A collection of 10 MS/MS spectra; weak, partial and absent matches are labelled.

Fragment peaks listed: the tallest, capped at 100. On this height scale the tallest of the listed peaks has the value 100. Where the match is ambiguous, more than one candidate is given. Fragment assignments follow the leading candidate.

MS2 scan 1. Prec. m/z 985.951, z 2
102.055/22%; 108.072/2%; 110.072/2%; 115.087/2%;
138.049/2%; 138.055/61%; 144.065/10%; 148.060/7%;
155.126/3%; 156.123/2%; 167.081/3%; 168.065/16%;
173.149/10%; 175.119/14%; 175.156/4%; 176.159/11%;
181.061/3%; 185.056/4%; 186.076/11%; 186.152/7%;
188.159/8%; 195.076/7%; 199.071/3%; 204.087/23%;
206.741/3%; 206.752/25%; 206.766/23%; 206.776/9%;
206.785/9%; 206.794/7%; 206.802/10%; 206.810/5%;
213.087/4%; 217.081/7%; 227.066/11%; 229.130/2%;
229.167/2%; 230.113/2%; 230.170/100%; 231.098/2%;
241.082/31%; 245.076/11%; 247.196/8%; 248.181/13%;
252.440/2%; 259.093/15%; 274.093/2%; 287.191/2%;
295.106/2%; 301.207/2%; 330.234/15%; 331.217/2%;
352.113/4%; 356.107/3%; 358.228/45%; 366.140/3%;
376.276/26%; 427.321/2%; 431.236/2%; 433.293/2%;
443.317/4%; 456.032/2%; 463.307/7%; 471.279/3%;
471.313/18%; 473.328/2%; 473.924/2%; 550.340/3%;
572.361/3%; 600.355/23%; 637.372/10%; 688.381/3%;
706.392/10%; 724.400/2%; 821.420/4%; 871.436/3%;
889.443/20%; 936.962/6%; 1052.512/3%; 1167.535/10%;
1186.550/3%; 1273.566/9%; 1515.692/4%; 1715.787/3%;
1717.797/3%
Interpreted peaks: y1 +K(tmt) at 376.276; y2 +S at 463.307; y3 +S at 550.340; y4 +S at 637.372; b1 +(tmt)-Q at 358.228; b2 +I at 471.313; b3 +E at 600.355; b6 +SSD at 889.443; b7 +Y at 1052.512; b8 +D at 1167.535; y5-H3PO4 at 706.392; y6-H3PO4 at 821.420; y9-H3PO4 at 1186.550; y10-H3PO4 at 1273.566; y12-H3PO4 at 1515.692; b6-H2O at 871.436; a1 at 330.234; a2 at 443.317; a3 at 572.361; parent-H3PO4²⁺ at 936.962; imm(E) at 102.055; tag ion at 230.170
Ranked matches:
  (tmt)-QIESSDYDS(ph)SSSK(tmt) [high]
Calculated mass: 1969.8923 Da
Bonds covered: 10 of 12

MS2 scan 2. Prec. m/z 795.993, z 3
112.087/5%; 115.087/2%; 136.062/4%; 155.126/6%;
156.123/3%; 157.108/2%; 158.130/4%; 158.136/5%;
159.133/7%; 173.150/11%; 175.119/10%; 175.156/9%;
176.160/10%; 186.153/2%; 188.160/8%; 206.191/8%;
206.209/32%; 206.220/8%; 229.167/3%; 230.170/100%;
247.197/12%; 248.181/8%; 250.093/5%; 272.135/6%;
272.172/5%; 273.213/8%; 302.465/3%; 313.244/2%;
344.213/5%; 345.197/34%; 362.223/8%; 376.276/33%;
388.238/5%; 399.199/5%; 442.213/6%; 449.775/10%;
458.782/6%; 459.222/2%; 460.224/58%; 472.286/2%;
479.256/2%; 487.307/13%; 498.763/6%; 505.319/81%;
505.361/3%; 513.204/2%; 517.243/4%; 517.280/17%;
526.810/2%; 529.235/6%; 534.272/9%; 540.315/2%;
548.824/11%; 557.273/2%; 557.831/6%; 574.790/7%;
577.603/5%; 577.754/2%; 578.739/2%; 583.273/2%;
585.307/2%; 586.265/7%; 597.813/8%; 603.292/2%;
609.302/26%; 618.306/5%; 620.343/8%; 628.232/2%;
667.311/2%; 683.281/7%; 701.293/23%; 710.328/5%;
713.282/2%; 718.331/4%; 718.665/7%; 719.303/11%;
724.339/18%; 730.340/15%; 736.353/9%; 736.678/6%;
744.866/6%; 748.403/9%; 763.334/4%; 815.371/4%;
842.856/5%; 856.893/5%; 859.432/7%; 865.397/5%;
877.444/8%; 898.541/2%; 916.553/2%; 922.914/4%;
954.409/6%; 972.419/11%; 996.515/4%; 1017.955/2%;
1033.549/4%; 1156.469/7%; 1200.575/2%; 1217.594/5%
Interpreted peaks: y1 +K(tmt) at 376.276; y2 +E at 505.319; y3 +D at 620.343; y4 +Q at 748.403; y5 +E at 877.444; y6 +R at 1033.549; y6²⁺ at 517.280; y7²⁺ +D at 574.790; b1 +(tmt)-D at 345.197; b2 +D at 460.224; b3 +G at 517.243; y2-H2O at 487.307; y5-H2O at 859.432; y8-H3PO4 at 1217.594; y8-H3PO4²⁺ at 609.302; y10-H3PO4²⁺ at 744.866; y11-NH3²⁺ at 842.856; b2-H2O at 442.213; b4-H3PO4 at 586.265; b5-H3PO4 at 701.293; b7-H3PO4 at 972.419; internal DR at 272.135; internal DREQ at 529.235; imm(R-NH3) at 112.087; tag ion at 230.170
Ranked matches:
  (tmt)-DDGS(ph)DRDS(ph)DREQDEK(tmt) at M+1 [very high]
Calculated mass: 2383.9572 Da
Bonds covered: 10 of 14

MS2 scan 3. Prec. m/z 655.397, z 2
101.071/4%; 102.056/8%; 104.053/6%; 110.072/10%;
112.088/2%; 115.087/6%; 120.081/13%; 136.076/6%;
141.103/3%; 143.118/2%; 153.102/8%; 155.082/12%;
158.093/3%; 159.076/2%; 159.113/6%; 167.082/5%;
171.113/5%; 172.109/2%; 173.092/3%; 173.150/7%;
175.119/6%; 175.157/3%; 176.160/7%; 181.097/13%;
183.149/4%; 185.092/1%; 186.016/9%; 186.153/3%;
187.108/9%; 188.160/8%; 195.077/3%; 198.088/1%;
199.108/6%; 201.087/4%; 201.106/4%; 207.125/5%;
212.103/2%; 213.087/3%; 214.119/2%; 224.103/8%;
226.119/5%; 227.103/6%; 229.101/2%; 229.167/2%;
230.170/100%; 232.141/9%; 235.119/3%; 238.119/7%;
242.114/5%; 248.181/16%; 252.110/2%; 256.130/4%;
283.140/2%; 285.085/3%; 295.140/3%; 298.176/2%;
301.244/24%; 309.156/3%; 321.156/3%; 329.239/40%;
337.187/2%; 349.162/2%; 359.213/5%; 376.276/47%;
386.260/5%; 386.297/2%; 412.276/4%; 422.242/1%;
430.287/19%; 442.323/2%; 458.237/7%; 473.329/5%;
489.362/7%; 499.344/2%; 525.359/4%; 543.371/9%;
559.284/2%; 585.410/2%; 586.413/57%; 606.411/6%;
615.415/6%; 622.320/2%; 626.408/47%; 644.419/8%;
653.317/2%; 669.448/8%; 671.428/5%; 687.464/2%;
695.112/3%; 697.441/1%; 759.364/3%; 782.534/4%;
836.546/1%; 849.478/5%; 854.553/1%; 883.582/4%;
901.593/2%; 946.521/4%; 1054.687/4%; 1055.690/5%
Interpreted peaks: y1 +K(tmt) at 376.276; y2 +L at 489.362; y3 +P at 586.413; b1 +(tmt)-V at 329.239; b2 +T at 430.287; b3 +L at 543.371; y4-H3PO4 at 669.448; y5-H3PO4 at 782.534; y6-H3PO4 at 883.582; b2-H2O at 412.276; b3-H2O at 525.359; b4-H3PO4 at 626.408; b6-H3PO4 at 836.546; a1 at 301.244; parent-H3PO4²⁺ at 606.411; tag ion at 230.170
Ranked matches:
  (tmt)-VTLT(ph)PLK(tmt) [very high]
Calculated mass: 1308.7824 Da
Bonds covered: 6 of 6

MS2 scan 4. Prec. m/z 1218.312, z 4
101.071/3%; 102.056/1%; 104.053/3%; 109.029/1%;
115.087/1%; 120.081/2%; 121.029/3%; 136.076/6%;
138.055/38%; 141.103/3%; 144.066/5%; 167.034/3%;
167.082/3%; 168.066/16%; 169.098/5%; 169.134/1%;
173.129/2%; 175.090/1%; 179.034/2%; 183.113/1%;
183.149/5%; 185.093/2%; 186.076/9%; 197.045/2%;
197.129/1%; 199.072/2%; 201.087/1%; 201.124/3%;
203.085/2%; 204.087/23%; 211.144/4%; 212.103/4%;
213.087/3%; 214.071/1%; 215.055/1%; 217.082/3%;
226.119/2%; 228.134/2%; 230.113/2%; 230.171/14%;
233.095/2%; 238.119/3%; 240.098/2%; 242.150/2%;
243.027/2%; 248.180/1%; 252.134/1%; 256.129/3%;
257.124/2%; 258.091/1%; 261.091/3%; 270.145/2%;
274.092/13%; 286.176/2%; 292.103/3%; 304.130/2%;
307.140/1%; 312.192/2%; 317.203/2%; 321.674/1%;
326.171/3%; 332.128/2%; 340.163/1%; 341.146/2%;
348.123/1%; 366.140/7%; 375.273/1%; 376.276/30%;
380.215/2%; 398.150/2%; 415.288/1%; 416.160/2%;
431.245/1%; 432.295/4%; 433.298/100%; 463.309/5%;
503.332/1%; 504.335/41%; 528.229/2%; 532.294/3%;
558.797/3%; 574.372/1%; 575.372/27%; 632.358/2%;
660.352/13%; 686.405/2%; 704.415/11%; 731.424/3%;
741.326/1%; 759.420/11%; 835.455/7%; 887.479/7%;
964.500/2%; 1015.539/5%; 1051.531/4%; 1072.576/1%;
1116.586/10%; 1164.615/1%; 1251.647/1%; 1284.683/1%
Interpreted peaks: nothing assigned
Ranked matches: not identified

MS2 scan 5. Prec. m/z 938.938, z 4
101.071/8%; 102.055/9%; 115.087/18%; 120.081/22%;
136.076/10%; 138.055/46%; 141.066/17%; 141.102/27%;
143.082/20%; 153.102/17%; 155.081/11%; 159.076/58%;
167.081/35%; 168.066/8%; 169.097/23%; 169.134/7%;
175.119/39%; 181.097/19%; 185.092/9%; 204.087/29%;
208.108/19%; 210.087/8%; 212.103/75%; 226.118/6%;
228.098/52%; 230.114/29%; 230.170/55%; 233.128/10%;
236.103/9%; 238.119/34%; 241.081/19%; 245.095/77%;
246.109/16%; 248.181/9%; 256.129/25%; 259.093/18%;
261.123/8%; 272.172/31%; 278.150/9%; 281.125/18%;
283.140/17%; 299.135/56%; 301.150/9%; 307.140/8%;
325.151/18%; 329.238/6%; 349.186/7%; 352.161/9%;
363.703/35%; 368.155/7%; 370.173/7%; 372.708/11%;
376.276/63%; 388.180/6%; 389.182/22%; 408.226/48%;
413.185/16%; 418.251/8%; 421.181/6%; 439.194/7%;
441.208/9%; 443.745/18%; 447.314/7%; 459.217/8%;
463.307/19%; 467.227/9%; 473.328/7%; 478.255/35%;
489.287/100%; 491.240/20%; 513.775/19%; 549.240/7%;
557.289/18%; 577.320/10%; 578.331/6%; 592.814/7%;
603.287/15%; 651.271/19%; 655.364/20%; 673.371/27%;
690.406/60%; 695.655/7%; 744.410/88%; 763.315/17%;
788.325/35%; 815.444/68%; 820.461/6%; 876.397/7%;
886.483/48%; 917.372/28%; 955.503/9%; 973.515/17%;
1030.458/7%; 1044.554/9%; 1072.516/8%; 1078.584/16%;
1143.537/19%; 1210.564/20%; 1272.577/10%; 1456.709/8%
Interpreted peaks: nothing assigned
Ranked matches: no confident match

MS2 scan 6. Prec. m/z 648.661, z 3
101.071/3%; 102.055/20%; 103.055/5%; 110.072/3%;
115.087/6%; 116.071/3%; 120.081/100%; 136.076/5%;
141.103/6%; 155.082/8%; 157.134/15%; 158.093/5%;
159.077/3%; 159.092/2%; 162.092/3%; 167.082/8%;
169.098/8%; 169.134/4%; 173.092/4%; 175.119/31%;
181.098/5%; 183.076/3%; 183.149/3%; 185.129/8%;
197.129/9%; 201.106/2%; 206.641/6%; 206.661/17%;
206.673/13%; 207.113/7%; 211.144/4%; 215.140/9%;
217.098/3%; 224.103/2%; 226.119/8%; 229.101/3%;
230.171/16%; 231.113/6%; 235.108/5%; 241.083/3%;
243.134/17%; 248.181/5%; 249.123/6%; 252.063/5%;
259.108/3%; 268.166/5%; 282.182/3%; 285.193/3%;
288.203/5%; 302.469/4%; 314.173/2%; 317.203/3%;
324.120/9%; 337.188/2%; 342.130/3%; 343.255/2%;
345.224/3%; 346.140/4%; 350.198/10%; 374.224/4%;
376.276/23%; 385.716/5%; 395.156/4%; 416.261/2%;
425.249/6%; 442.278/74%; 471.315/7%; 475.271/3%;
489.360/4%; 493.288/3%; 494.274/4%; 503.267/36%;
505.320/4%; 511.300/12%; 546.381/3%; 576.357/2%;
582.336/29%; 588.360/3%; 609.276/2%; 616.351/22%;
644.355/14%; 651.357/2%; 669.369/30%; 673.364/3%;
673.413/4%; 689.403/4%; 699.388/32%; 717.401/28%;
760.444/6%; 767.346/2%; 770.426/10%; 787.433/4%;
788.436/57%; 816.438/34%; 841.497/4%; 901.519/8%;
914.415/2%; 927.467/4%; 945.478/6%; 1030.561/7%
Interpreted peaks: y1 +R at 175.119; y2 +L at 288.203; y3 +G at 345.224; y4 +P at 442.278; y5 +S(ph) at 609.276; y7 +SA at 767.346; y8 +F at 914.415; b1 +(tmt)-S at 317.203; b2 +G at 374.224; b3 +E at 503.267; b4 +L at 616.351; b5 +T at 717.401; b6 +A at 788.436; b7 +L at 901.519; b8 +E at 1030.561; y1-NH3 at 158.093; y4-NH3 at 425.249; y5-H3PO4 at 511.300; y6-H3PO4 at 582.336; y7-H3PO4 at 669.369; y8-H3PO4 at 816.438; y9-H3PO4 at 945.478; b5-H2O at 699.388; b6-H2O at 770.426; a3 at 475.271; a4 at 588.360; a5 at 689.403; a6 at 760.444; internal PG at 155.082; internal AL-CO at 157.134; internal SA at 159.077; internal TA at 173.092; internal AL at 185.129; internal LT-H2O at 197.129; internal FS-CO at 207.113; internal LT at 215.140; internal FS-H2O at 217.098; internal FS at 235.108; internal EL at 243.134; internal PGL at 268.166; internal ALE at 314.173; imm(E) at 102.055; imm(F) at 120.081; tag ion at 230.171
Ranked matches:
  (tmt)-SGELTALEFSAS(ph)PGLR [very high]
Calculated mass: 1942.9604 Da
Bonds covered: 14 of 15

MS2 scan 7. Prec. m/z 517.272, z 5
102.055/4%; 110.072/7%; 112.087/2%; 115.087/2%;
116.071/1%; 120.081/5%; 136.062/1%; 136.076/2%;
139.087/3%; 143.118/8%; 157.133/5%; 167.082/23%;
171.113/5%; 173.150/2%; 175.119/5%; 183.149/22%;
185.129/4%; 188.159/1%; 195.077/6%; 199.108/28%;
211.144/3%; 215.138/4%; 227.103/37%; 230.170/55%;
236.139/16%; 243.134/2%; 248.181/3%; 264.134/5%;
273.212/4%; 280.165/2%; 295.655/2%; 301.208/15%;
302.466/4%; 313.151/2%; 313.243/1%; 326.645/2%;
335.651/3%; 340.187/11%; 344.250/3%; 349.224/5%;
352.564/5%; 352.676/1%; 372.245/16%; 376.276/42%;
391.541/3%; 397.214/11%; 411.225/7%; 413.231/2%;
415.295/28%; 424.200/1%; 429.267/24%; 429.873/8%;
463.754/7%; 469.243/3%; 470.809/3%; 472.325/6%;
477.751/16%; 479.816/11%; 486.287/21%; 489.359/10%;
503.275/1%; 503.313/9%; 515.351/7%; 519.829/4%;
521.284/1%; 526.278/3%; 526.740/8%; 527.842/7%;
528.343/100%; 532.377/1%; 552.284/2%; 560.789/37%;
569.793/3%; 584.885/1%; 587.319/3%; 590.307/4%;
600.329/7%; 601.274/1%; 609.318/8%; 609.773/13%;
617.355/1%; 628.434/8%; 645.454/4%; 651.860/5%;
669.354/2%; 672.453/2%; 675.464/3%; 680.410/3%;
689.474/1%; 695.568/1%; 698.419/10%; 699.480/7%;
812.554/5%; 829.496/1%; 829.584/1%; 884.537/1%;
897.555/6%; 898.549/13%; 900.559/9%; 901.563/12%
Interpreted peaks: y1 +K(tmt) at 376.276; y2 +R at 532.377; y5 +LAL at 829.584; y5²⁺ at 415.295; y6²⁺ +E at 479.816; y7²⁺ +P at 528.343; y7³⁺ at 352.564; y8²⁺ +L at 584.885; b1 +(tmt)-A at 301.208; b2 +A at 372.245; b3 +G at 429.267; b4 +G at 486.287; b5 +N at 600.329; b8²⁺ +S(ph)RE at 526.740; y2-NH3 at 515.351; y3-NH3 at 628.434; y5-NH3 at 812.554; y6-H2O²⁺ at 470.809; y7-NH3²⁺ at 519.829; b6-H3PO4 at 669.354; b7-H3PO4²⁺ at 413.231; b8-H3PO4²⁺ at 477.751; b9-H3PO4²⁺ at 526.278; b10-H3PO4²⁺ at 609.773; a1 at 273.212; a2 at 344.250; internal LA-CO at 157.133; internal PL-CO at 183.149; internal LA at 185.129; internal EP-CO at 199.108; internal PL at 211.144; internal EL-CO at 215.138; internal EP at 227.103; internal EL at 243.134; internal LPE at 340.187; internal PELA at 411.225; internal PELALR at 680.410; imm(E) at 102.055; imm(R-NH3) at 112.087; tag ion at 230.170
Ranked matches:
  (tmt)-AAGGNS(ph)REPS(ph)PLPELALRK(tmt) at M+1 [very high]
Calculated mass: 2580.3232 Da
Bonds covered: 12 of 18

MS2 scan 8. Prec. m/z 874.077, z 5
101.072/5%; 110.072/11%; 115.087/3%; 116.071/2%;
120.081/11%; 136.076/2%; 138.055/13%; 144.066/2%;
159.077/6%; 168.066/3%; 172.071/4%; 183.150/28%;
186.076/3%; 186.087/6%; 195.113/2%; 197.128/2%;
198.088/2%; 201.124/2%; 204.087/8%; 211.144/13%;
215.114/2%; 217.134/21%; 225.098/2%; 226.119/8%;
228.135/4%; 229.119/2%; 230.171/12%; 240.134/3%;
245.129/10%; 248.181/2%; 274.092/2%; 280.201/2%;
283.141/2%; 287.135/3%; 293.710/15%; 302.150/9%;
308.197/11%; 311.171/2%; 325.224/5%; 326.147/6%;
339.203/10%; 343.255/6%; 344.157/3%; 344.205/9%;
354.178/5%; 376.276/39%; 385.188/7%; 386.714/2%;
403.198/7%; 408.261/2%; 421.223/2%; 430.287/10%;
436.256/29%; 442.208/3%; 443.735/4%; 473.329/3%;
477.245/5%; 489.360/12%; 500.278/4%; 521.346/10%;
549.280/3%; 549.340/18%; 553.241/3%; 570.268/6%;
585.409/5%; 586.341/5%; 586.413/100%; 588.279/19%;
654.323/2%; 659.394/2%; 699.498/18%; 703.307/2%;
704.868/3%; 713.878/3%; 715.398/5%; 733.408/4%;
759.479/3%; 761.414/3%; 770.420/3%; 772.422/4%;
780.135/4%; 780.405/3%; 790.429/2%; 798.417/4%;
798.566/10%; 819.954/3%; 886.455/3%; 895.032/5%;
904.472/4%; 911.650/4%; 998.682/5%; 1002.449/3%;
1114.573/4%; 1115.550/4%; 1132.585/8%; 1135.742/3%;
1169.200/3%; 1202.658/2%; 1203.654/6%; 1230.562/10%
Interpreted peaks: nothing assigned
Ranked matches: unidentified

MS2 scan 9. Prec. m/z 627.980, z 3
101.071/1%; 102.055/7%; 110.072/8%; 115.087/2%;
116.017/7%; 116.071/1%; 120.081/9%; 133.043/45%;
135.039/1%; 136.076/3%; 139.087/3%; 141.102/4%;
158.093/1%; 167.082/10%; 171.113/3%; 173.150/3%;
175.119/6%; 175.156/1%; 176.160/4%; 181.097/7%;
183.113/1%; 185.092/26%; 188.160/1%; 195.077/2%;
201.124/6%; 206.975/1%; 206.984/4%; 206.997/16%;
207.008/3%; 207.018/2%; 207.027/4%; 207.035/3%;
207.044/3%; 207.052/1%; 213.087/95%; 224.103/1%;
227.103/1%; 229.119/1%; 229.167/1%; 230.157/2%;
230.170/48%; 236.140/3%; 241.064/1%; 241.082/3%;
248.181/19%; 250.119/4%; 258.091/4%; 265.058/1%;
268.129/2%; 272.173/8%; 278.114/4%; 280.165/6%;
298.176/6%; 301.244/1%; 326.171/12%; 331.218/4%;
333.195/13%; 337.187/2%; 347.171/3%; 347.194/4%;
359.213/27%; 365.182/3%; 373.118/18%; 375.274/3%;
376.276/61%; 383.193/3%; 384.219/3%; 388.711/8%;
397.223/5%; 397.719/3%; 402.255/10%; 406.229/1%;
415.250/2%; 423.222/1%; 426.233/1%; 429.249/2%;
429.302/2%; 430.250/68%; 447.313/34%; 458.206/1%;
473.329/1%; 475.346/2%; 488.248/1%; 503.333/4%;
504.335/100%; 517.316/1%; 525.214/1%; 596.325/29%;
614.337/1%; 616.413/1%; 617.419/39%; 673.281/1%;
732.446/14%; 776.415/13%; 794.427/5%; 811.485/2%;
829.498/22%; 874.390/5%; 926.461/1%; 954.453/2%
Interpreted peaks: nothing assigned
Ranked matches: none found

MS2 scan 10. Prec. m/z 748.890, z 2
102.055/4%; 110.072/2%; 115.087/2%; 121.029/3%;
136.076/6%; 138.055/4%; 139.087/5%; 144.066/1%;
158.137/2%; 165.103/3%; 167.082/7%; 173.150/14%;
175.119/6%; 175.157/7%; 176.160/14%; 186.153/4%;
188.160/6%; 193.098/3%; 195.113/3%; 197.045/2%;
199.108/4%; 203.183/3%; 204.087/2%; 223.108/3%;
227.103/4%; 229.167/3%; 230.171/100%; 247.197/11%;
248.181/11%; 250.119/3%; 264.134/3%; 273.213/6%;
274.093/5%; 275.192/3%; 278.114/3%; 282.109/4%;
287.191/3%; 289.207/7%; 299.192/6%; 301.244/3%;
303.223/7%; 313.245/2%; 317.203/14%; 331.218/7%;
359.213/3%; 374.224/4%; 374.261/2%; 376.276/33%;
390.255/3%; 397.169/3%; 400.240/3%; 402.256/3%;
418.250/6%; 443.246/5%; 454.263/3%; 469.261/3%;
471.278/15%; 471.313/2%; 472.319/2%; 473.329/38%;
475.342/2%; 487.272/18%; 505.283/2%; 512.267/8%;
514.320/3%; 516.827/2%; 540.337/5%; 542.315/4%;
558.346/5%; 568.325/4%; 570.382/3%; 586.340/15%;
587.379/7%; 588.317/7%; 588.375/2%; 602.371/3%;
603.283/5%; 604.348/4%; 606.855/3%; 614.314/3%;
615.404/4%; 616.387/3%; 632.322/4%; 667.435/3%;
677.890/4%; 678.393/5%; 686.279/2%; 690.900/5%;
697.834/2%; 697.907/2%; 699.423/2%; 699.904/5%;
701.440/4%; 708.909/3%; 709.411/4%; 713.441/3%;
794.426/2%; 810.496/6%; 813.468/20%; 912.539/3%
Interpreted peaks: y1 +K(tmt) at 376.276; y2 +P at 473.329; y5 +PEN at 813.468; y6 +V at 912.539; b1 +(tmt)-S at 317.203; b2 +T at 418.250; b2-H2O at 400.240; b3-H3PO4 at 487.272; b4-H3PO4 at 586.340; a1 at 289.207; a2 at 390.255; parent-H3PO4²⁺ at 699.904; imm(E) at 102.055; tag ion at 230.171
Ranked matches:
  (tmt)-STS(ph)VPENPK(tmt) [high]
Calculated mass: 1495.7689 Da
Bonds covered: 6 of 8

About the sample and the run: The sample comes from Homo sapiens. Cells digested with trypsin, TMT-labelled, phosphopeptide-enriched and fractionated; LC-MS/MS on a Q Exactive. Measurements were performed with Q Exactive as the instrument.